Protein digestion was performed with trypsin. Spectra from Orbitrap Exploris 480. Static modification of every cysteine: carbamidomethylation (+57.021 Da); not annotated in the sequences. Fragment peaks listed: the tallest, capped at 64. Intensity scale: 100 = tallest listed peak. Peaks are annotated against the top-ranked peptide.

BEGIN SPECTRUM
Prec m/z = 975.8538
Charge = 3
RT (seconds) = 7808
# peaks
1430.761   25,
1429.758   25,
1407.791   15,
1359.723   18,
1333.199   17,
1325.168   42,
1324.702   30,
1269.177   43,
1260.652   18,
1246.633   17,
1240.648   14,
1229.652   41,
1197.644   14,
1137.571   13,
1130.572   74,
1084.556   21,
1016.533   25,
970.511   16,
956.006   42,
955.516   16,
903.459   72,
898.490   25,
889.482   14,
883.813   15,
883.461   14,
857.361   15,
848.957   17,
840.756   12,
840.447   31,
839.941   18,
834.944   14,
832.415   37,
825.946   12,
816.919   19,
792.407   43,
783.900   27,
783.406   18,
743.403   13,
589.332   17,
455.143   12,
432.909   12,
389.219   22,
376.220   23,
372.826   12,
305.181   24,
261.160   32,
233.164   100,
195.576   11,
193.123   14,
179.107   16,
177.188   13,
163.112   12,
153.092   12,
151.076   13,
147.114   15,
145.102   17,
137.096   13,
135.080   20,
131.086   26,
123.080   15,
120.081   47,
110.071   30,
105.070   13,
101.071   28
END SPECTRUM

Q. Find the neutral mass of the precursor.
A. 2924.540 Da = 3 × (m/z − 1.00728).

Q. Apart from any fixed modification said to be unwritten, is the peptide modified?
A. Nope.

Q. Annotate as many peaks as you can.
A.
m/z 101.071: imm(Q)
m/z 110.071: imm(H)
m/z 120.081: imm(F)
m/z 147.114: y1+
m/z 153.092: y3++
m/z 233.164: a2+
m/z 261.160: b2+
m/z 305.181: y3+
m/z 376.220: y4+
m/z 389.219: b3+
m/z 589.332: y6+
m/z 783.406: b14-H2O++
m/z 783.900: y15++
m/z 792.407: b14++
m/z 832.415: y8+
m/z 839.941: b15-H2O++
m/z 840.447: y16++
m/z 848.957: b15++
m/z 889.482: b16-H2O++
m/z 898.490: b16++
m/z 903.459: y9+
m/z 955.516: b17++
m/z 1016.533: y10+
m/z 1130.572: y11+
m/z 1229.652: y12+
m/z 1240.648: y23++
m/z 1246.633: b11+
m/z 1260.652: y24-NH3++
m/z 1269.177: y24++
m/z 1324.702: y13-H2O+
m/z 1333.199: y25++
m/z 1359.723: b12+
m/z 1429.758: y14+
m/z 1430.761: y14+ M+1

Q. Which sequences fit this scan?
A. FIQGSLLDKEDLHSLVNIANENVASAK 90%